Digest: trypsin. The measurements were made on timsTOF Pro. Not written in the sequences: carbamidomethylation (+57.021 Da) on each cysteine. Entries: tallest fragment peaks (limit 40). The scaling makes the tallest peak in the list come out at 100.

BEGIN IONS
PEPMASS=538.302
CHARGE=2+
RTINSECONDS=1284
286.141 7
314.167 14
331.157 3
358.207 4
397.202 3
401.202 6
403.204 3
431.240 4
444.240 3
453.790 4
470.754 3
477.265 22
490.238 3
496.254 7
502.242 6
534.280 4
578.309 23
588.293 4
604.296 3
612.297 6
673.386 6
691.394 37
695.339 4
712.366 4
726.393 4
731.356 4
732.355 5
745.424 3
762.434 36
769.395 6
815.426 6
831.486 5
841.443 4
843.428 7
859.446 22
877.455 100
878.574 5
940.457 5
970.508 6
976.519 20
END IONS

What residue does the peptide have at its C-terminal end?
Lysine, K.

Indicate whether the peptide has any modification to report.
No reportable modification.

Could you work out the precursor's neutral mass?
Computed: 1074.589 Da. Method: (m/z − 1.00728) × 2.

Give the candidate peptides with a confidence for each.
1. VVDALTTQTK	99%

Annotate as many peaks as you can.
  314.167 b3
  331.157 int. TTQ
  358.207 y3-H2O
  401.202 int. DALT
  444.240 int. LTTQ
  477.265 y4
  578.309 y5
  673.386 y6-H2O
  691.394 y6
  762.434 y7
  859.446 y8-H2O
  877.455 y8
  976.519 y9

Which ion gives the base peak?
m/z 877.455 is labelled y8, which refers to the last 8 residues (DALTTQTK), charge 1+.

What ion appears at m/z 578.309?
For m/z 578.309, the assignment is y5: the last 5 residues (TTQTK), charge 1+.